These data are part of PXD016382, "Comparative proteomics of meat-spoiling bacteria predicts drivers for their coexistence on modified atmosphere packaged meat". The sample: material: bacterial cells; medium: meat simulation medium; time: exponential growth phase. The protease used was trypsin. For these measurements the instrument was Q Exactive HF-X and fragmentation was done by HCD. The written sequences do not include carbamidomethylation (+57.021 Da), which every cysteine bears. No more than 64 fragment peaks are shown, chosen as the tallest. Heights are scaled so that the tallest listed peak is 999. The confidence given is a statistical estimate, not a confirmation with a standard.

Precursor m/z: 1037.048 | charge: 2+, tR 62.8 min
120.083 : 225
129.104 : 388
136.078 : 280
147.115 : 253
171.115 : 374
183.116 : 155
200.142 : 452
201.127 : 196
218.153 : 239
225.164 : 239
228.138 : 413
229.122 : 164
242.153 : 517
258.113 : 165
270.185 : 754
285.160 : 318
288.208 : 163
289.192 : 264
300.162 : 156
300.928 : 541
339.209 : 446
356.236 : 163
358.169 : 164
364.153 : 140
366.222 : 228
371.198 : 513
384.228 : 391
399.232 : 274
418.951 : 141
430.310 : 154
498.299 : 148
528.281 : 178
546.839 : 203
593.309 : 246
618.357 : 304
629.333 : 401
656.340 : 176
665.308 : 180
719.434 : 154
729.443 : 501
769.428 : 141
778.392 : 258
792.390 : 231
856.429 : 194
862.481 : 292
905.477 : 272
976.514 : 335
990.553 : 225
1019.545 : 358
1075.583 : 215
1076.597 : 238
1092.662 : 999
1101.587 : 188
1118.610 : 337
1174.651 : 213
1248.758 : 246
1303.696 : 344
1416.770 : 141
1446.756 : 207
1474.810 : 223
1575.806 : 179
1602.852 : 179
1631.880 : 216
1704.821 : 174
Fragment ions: y1-H2O (129.104), y1 (147.115), b2 (171.115), y2-H2O (200.142), y2-NH3 (201.127), y2 (218.153), b3 (270.185), y3 (289.192), b5 (498.299), y6 (618.357), y8 (862.481), y9 (990.553), y10-NH3 (1101.587), y10 (1118.610), y13 (1446.756), y14 (1575.806), y15 (1704.821)
Suggested sequence: VAVVEENDVQQMIDTLAAK (prob. 0.99)
PTMs: none
Backbone bonds with an ion: 12 of 18
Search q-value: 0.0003
Organism: Carnobacterium maltaromaticum
Measured neutral mass: 2072.081 Da
Order taken from the database: V1-A2, N7-V9, M12-I13, D14-L16